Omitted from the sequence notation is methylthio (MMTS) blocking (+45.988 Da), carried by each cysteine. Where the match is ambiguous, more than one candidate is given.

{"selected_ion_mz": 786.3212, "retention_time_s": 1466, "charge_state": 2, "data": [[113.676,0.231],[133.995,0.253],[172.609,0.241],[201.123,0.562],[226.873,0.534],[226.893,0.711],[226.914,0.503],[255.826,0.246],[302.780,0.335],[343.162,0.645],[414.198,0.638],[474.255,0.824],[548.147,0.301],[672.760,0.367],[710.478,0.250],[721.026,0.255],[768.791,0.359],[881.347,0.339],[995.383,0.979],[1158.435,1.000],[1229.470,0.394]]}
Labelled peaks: 474.26 is y4; 881.35 is y7 +CEE; 995.38 is y8 +N; 1158.44 is y9 +Y; 1229.47 is y10 +A; 343.16 is b3 +DIN; 414.20 is b4 +A; 201.12 is a2
Possible sequences:
- DINAYNCEEPTEK	90%
Modified residues: only the fixed ones | Elemental formula: C64H98N16O26S2 | Intensity explained: 54% | Backbone bonds with an ion: 5 of 12 | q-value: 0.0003 | Protein match: Peroxiredoxin-6 (PRDX6, P30041) | Protein positions: 85-97 | Protein's organism: Homo sapiens | Precursor neutral mass: 1570.628 Da | Order taken from the database: D1-N3, C7-E9, P10-K13

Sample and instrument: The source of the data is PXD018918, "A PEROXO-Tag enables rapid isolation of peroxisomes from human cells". Sample origin: Homo sapiens. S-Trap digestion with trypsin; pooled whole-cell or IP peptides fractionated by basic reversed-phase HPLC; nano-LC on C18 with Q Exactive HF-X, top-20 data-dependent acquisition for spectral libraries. Conditions of this sample: strain: HEK293T; material: peroxisome immunoprecipitate; extract: anti-HA immunoprecipitation (PEROXO-IP); pool: Control-PEROXO and HA-PEROXO cells combined, high pH fractionated. Cleaved with trypsin. For these measurements the instrument was Q Exactive HF-X and fragmentation was done by HCD.